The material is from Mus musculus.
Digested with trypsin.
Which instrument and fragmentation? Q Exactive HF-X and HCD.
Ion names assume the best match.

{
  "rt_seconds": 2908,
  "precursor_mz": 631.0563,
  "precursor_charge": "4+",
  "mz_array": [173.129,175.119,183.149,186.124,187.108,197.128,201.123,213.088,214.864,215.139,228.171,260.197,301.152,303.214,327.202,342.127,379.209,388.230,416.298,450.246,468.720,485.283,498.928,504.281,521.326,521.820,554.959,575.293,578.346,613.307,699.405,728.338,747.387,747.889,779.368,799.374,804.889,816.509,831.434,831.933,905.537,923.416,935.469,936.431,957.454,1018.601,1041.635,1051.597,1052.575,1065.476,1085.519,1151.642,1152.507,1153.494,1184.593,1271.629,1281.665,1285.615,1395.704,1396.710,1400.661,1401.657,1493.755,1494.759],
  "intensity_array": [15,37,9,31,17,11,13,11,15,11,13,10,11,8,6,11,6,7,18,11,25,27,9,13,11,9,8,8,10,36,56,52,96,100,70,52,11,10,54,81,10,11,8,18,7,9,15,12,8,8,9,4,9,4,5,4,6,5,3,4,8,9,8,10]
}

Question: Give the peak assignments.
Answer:
y1 +R: 175.119
y3 +GF: 379.209
y4 +A: 450.246
y5 +Y: 613.307
y6 +D: 728.338
y7 +A: 799.374
y8 +H: 936.431
y8^2+: 468.720
y9 +E: 1065.476
y10 +S: 1152.507
y21^3+: 779.368
b2 +GK: 186.124
b3 +D: 301.152

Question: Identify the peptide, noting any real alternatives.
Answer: GKDSELGDRALQVSEHADYAGFR [99%]

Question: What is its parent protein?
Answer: Structural maintenance of chromosomes flexible hinge domain-containing protein 1 (Smchd1, Q6P5D8), residues 35 to 57.

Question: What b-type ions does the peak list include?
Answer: b2 and b3.